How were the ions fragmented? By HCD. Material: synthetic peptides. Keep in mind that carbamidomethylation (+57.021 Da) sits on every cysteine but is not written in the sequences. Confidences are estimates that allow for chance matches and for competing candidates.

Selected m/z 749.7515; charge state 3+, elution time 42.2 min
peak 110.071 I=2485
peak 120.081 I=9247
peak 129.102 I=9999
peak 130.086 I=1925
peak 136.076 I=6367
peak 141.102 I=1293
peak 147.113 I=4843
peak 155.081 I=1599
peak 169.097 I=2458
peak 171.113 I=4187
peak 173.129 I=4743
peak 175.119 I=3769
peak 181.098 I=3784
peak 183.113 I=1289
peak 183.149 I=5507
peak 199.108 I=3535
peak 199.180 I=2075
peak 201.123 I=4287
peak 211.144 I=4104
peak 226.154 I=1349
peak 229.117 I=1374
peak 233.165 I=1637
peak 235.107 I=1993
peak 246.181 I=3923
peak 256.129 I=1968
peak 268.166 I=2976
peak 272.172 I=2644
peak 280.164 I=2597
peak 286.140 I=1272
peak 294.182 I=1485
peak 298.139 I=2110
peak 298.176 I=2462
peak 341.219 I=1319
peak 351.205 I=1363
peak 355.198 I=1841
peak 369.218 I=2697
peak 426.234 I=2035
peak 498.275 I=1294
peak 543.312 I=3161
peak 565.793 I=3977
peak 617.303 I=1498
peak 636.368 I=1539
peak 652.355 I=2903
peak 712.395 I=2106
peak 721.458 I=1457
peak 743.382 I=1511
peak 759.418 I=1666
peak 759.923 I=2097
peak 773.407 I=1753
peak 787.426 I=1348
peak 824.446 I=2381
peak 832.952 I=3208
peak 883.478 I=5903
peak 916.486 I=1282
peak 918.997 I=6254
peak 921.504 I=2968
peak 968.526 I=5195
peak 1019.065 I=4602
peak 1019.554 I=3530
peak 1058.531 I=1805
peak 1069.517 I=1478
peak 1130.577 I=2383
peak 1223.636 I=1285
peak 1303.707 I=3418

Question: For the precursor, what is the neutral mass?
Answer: Subtract 1.00728 from the m/z and multiply the result by 3: 2246.233 Da.

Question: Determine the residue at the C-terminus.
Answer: Lysine, written K.

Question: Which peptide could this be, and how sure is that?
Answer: IPTVATFTIPREPPPSPAEVK
Match probability: 0.99

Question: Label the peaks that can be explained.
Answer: {"immonium F": 120.081, "y1-H2O": 129.102, "y1-NH3": 130.086, "internal-PA-CO": 141.102, "y1": 147.113, "internal-PA": 169.097, "internal-VA": 171.113, "internal-TV-CO": 173.129, "internal-PT-H2O": 181.098, "internal-TV-H2O": 183.113, "a2": 183.149, "internal-PT": 199.108, "internal-TV": 201.123, "b2": 211.144, "internal-EV": 229.117, "y2": 246.181, "internal-SPA": 256.129, "internal-PTV-H2O": 280.164, "b3-H2O": 294.182, "internal-PAE": 298.139, "internal-PTV": 298.176, "y7-H2O^2": 355.198, "y5": 543.312, "y12^2": 652.355, "b13^2": 712.395, "y14^2": 759.418, "y14^2 13C": 759.923, "y8": 824.446, "y15^2": 832.952, "y16^2": 883.478, "y17^2": 918.997, "y9": 921.504, "y18^2": 968.526, "y19^2": 1019.065, "y12": 1303.707}